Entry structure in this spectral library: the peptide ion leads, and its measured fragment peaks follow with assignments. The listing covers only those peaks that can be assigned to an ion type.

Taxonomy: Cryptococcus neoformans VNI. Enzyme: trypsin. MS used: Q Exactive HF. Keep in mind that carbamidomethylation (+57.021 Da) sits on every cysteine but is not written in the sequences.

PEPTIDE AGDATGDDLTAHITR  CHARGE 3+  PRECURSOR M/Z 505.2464
	244.093,100 [b3]
	129.066,74 [b2]
	549.780,38 [y10++]
	600.304,37 [y11++]
	101.071,25 [a2]
	526.309,21 [y4]
	287.135,21 [a4]
	276.166,19 [y2]
	315.130,18 [b4]
	597.346,16 [y5]
	159.076,16 [TG internal]
	389.250,15 [y3]
	698.394,14 [y6]
	187.071,13 [DA internal]
	175.119,11 [y1]
	635.822,10 [y12++]
	398.166,10 [b5-H2O]
	74.061,9 [T immonium]
	86.097,9 [L/I immonium]
	389.129,8 [TGDD internal]
	416.177,8 [b5]
	288.083,8 [GDD internal]
	173.092,7 [AT internal]
	521.269,7 [y9++]
	591.299,7 [y11-H2O++]
	155.081,6 [AT-H2O internal]
	345.141,6 [GDAT internal]
	173.055,6 [GD internal]
	406.242,5 [y7++]
	145.097,5 [AT-CO internal]
	463.757,5 [y8++]
	693.337,5 [y13++]
	349.701,5 [y6++]
	274.104,4 [TGD internal]
	88.040,4 [D immonium]
Estimated probability: 99%

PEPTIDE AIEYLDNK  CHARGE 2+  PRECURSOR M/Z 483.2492
	86.097,100 [L/I immonium]
	157.133,77 [a2]
	185.128,33 [b2]
	781.371,14 [y6]
	261.156,10 [y2]
	652.329,10 [y5]
	129.102,9 [y1-H2O]
	376.182,8 [y3]
	147.113,6 [y1]
	489.267,5 [y4]
	314.170,5 [b3]
	84.081,4 [K-NH3 immonium]
	763.360,3 [y6-H2O]
	102.055,3 [E immonium]
Estimated probability: 99%

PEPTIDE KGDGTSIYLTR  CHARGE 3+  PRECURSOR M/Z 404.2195
	86.097,100 [L/I immonium]
	136.076,22 [Y immonium]
	552.314,19 [y4]
	389.251,11 [y3]
	546.252,8 [b6]
	276.167,8 [y2]
	528.242,5 [b6-H2O]
	175.119,5 [y1]
	84.081,4 [K-NH3 immonium]
	659.337,4 [b7]
	60.045,2 [S immonium]
	641.328,1 [b7-H2O]
	441.211,1 [b5-H2O]
	259.141,1 [y2-NH3]
	276.661,1 [y4++]
Estimated probability: 99%